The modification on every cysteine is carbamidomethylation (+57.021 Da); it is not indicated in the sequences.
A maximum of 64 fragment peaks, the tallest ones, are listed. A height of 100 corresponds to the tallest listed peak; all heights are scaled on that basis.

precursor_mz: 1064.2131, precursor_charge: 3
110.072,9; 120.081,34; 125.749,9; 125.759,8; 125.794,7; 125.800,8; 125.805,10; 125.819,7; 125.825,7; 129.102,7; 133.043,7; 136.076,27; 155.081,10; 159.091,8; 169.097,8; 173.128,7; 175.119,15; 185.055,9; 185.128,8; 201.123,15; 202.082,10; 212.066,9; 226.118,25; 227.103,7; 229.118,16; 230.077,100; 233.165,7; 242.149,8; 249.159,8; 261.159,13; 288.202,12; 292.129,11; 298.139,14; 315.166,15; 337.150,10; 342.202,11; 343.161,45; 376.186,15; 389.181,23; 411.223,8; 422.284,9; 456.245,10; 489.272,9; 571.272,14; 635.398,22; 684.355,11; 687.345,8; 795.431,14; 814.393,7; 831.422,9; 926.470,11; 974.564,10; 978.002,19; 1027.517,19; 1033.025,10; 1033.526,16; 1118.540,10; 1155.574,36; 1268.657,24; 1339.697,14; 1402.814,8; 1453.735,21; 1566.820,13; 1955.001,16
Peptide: DNIIDLFLYQPQYLNAIQTMCPHILR via the M+1 peak
Conf.: strong, 90%
Mods: only the fixed ones
Formula: C145H225N37O40S2
Calculated mass: 3188.6151 Da
Matched intensity: 80%
Bonds covered: 18 of 25
Taxon: Homo sapiens
Measured neutral mass: 3189.617 Da (M+1 peak)
Stretches of unproven order: D1-N2, L8-Q10, P11-Y13, P22-I24
Assigned peaks: 110.07 = immonium H; 120.08 = immonium F; 133.04 = immonium C(cam); 136.08 = immonium Y; 175.12 = y1; 185.13 = internal AI; 201.12 = internal ID-28; 202.08 = a2; 212.07 = b2-18; 226.12 = internal QP; 229.12 = internal ID; 230.08 = b2; 233.17 = internal LF-28; 242.15 = internal IQ; 261.16 = internal LF; 288.20 = y2; 292.13 = internal YQ; 315.17 = a3; 342.20 = internal IID; 343.16 = b3; 376.19 = internal DLF; 389.18 = internal YQP; 456.25 = b4; 489.27 = internal IDLF; 571.27 = b5; 635.40 = y5; 684.36 = b6; 687.35 = internal PQYLNA; 795.43 = y6; 814.39 = b7-17; 831.42 = b7; 926.47 = y7; 978.00 = y16(2+); 1027.52 = y8; 1033.03 = y17-18(2+); 1033.53 = y17-17(2+); 1155.57 = y9; 1268.66 = y10; 1339.70 = y11; 1453.74 = y12; 1566.82 = y13; 1955.00 = y16

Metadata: The sample originates from Homo sapiens. Sample details: material: Burkitt lymphoma cells; extract: whole proteome; method: Q Exactive LC-MS/MS. Enzyme: trypsin. Fragmentation method: HCD.